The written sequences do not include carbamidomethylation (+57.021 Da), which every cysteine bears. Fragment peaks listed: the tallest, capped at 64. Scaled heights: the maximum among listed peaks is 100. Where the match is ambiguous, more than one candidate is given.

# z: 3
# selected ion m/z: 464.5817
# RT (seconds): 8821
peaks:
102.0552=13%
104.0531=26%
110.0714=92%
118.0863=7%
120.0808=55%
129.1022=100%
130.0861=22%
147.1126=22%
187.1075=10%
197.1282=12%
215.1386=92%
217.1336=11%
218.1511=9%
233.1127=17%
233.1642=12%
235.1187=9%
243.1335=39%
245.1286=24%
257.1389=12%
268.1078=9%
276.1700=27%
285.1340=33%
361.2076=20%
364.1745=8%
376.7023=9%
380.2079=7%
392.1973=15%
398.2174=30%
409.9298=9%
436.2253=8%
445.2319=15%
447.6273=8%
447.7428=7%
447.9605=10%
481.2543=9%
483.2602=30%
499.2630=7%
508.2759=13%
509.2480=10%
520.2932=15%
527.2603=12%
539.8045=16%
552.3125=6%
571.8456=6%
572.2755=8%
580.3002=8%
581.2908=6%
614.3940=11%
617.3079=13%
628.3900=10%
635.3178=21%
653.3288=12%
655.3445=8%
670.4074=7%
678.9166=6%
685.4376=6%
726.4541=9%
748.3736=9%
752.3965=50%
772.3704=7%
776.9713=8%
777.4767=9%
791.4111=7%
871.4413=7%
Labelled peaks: 118.0863: y1 +V; 233.1127: y2 +D; 361.2076: y3 +K; 508.2759: y4 +F; 655.3445: y5 +F; 752.3965: y6 +P; 376.7023: y6²⁺; 445.2319: y7²⁺ +H; 243.1335: b2 +LE; 871.4413: y7-H2O; 436.2253: y7-H2O²⁺; 215.1386: a2; 392.1973: int PFF; 398.2174: int IFH; 520.2932: int PFFK; 527.2603: int EIFH; 635.3178: int PFFKD; 102.0552: imm(E); 110.0714: imm(H); 120.0808: imm(F)
Putative peptide: LEIFHPFFKDV
Est. probability: 99%
Also possible: nothing close
Precursor mass error: -3.8 ppm
Matched intensity: 47%
Backbone bonds with an ion: 8 of 10
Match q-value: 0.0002
Species: Homo sapiens
Residues whose order the peaks leave open: L1-E2, I3-F4

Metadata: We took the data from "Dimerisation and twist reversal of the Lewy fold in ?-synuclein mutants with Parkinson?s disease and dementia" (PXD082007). The specimen is from Homo sapiens. Sample conditions: material: brain; extract: sarkosyl-insoluble fraction; method: label-free LC-MS/MS, Q Exactive Plus. Protein cleavage by trypsin. The method of fragmentation was HCD.